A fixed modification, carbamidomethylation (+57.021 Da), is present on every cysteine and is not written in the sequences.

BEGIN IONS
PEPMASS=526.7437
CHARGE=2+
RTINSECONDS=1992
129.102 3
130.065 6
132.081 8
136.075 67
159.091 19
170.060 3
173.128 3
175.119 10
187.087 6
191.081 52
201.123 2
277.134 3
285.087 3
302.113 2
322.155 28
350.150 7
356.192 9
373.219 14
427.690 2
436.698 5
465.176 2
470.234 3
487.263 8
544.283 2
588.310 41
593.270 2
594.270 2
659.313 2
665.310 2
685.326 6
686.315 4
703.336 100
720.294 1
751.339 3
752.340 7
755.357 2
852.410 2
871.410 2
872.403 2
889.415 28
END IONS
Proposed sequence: YWDTNPTR
Probability correct: 0.99
Other possibilities: none found
Modified residues: none | Calculated mass: 1051.4723 Da | Organism: Homo sapiens | Precursor neutral mass: 1051.473 Da | Termini: one end was not made by the enzyme
Labelled peaks: 136.075 = imm. Y; 159.091 = imm. W; 175.119 = y1; 302.113 = internal WD; 322.155 = a2; 350.150 = b2; 356.192 = y3-NH3; 373.219 = y3; 436.698 = y7-NH3++; 465.176 = b3; 470.234 = y4-NH3; 487.263 = y4; 588.310 = y5; 685.326 = y6-H2O; 686.315 = y6-NH3; 703.336 = y6; 871.410 = y7-H2O; 889.415 = y7

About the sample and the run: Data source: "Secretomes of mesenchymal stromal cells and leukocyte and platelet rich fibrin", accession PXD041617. This one is from Homo sapiens. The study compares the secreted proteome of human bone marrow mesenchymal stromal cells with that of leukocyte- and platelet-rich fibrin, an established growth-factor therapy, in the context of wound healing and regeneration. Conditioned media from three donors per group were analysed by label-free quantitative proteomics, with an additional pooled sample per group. Protein digestion was performed with trypsin. Peptides were fragmented with HCD and the spectra were recorded on LTQ Orbitrap Elite.